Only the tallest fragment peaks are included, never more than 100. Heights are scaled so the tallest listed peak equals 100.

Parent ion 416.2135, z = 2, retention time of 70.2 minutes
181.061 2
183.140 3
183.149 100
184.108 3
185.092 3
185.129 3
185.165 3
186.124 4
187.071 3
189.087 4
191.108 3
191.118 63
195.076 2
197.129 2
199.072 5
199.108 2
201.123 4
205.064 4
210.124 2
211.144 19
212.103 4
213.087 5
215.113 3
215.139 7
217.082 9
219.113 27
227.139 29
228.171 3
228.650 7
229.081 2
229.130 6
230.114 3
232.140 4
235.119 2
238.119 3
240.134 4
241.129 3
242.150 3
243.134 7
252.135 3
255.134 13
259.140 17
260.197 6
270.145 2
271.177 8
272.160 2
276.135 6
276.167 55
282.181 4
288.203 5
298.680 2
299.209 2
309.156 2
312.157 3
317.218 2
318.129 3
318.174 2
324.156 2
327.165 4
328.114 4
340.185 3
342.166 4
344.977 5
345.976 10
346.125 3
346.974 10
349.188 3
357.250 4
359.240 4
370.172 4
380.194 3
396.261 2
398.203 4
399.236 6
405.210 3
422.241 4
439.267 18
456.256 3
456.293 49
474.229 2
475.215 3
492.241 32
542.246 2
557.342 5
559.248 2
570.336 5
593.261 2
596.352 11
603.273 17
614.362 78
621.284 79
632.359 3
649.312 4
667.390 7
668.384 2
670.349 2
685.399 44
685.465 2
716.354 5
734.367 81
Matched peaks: 276.167 is y2, 405.210 is y3, 492.241 is y4, 621.284 is y5, 734.367 is y6, 211.144 is b2, 340.185 is b3, 259.140 is y2-NH3, 474.229 is y4-H2O, 475.215 is y4-NH3, 603.273 is y5-H2O, 716.354 is y6-H2O, 183.149 is a2, 318.129 is SET internal, 328.114 is ESE-H2O internal, 346.125 is ESE internal
Peptide: PLESETR (0.98)
Mods: none; Molecular formula: C34H58N10O14; Error: -1.1 ppm; Backbone bonds with an ion: 5 of 6; Protein match: magnesium chelatase (bchH-1, Q8KB39); Protein positions: 388-394; Precursor neutral mass: 830.412 Da

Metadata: The sample is from Chlorobaculum tepidum TLS. Experimental condition: material: whole cell lysate; time: 40 hours post incubation. The proteins had been digested by trypsin. Fragmentation was done with HCD.